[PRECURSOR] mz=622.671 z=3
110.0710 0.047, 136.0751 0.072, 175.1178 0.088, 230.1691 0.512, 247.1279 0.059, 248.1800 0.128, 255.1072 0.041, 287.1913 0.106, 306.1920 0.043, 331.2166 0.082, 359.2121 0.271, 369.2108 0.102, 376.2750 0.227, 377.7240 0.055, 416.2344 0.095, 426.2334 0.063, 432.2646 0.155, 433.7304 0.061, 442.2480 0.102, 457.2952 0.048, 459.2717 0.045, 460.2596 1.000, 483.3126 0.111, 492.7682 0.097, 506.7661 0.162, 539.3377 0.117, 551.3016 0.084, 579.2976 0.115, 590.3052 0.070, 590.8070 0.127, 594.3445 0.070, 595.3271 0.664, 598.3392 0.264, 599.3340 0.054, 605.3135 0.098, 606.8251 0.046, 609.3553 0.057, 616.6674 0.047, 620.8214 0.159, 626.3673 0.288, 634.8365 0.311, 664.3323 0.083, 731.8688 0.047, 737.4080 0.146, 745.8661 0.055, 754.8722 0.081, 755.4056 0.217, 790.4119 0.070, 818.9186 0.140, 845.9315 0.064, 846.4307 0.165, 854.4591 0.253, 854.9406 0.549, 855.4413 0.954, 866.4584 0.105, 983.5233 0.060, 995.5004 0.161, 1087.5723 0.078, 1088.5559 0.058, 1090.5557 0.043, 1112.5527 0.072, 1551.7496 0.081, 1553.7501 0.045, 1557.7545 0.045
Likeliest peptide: [TMT6plex]-GPVDREEVESYK[TMT6plex]
Assignment confidence: 0.99
Mods: a TMT 6/10/11-plex tag on the N-terminus and a TMT 6/10/11-plex tag on K12
Molecular formula: C76[13C]8H134N18[15N]2O27
Monoisotopic mass: 1864.9936 Da
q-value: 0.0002
Protein match: Cadherin EGF LAG seven-pass G-type receptor 2 (Celsr2, Q9R0M0)
Species: Mus musculus
Precursor neutral mass: 1864.991 Da
Peaks accounted for: {"230.1691": "tag ion", "634.8365": "y(8) 2+", "626.3673": "y(3)", "598.3392": "b(4)", "376.2750": "y(1)", "755.4056": "y(4)", "506.7661": "b(7) 2+", "995.5004": "b(7)-NH3", "620.8214": "b(9) 2+", "737.4080": "b(5)-NH3", "539.3377": "y(2)", "483.3126": "b(3)", "287.1913": "b(1)", "866.4584": "b(6)-NH3", "442.2480": "b(6) 2+", "369.2108": "b(5)-NH3 2+", "664.3323": "b(10) 2+", "136.0751": "imm. Y", "790.4119": "y(11) 2+", "433.7304": "b(6)-NH3 2+", "983.5233": "y(6)", "745.8661": "b(11) 2+", "377.7240": "b(5) 2+", "616.6674": "precursor-H2O 3+"}

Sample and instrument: The study's record names Homo sapiens and Mus musculus. Conditions of this sample: method: TMT isobaric labelling, high pH reversed-phase fractionation, nanoLC-MS/MS DDA; fraction: fraction 7. Protein digestion was performed with trypsin. Spectra were acquired by HCD fragmentation.